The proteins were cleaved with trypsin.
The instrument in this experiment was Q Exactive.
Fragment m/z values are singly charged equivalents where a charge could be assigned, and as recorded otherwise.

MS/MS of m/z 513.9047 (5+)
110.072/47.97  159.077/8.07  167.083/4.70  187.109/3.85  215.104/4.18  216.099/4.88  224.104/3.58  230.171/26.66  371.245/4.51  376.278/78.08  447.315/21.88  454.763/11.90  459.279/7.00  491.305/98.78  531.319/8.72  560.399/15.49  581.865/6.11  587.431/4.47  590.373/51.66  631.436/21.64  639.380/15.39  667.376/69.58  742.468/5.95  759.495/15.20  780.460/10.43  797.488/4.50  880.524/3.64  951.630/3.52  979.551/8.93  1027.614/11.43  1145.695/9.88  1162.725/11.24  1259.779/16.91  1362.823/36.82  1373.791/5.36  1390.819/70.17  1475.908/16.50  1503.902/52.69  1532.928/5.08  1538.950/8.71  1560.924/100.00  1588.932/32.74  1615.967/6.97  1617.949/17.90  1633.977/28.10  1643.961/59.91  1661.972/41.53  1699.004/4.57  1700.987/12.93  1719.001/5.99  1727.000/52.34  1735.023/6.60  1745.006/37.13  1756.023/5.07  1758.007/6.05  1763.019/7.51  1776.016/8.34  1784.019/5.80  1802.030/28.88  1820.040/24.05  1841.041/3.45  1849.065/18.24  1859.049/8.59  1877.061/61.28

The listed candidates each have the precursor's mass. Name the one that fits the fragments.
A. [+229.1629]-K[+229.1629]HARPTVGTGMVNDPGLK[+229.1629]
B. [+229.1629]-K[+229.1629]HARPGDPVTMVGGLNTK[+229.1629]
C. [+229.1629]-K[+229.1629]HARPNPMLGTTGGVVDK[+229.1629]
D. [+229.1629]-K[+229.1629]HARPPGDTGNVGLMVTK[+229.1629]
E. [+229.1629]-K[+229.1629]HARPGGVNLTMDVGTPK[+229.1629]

C

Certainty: 99%
Identified fragments: {"immonium H": 110.07, "int GT": 159.08, "int VD-CO": 187.11, "int VD": 215.10, "int TGG": 216.10, "cleaved tag": 230.17, "y1": 376.28, "y2": 491.31, "b6(2+)": 581.87, "b1": 587.43, "y3": 590.37, "b4": 951.63, "b6-NH3": 1145.70, "b6": 1162.73, "b7": 1259.78, "a8": 1362.82, "b8-NH3": 1373.79, "b8": 1390.82, "a9": 1475.91, "b9": 1503.90, "a10": 1532.93, "b10": 1560.92, "a11": 1633.98, "b11-H2O": 1643.96, "b11": 1661.97, "a12": 1735.02, "b12-H2O": 1745.01, "b12": 1763.02, "b13-H2O": 1802.03, "b13": 1820.04, "a14": 1849.07, "b14-H2O": 1859.05, "b14": 1877.06}